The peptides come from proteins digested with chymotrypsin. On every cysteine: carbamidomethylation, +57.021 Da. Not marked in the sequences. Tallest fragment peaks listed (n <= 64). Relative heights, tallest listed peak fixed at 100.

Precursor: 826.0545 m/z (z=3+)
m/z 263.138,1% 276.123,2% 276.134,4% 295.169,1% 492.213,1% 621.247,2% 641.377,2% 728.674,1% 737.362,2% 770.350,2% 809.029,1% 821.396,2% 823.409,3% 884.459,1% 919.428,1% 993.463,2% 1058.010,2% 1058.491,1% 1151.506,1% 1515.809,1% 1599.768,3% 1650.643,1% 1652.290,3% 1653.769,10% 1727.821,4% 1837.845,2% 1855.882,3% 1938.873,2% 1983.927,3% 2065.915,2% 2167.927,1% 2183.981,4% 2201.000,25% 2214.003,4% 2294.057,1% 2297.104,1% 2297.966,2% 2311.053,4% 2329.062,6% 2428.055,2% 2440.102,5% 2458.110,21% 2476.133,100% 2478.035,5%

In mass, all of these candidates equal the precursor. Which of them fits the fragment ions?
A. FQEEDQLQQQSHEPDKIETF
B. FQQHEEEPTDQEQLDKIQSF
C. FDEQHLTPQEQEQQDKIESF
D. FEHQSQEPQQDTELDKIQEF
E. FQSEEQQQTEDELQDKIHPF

Answer: E (FQSEEQQQTEDELQDKIHPF). b and y ions with a match: 4 for A, 5 for B, 4 for C, 3 for D and 13 for E.

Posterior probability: 0.99
Annotation: y2 (263.138); y5 (641.377); y7 (884.459); y13 (1599.768); y14 (1727.821); y15 (1855.882); y18 (2201.000); y19 (2329.062); b2 (276.134); b4 (492.213); b5 (621.247); b18 (2214.003); b19 (2311.053); y15-H2O++ (919.428); y18-NH3 (2183.981); precursor (2476.133)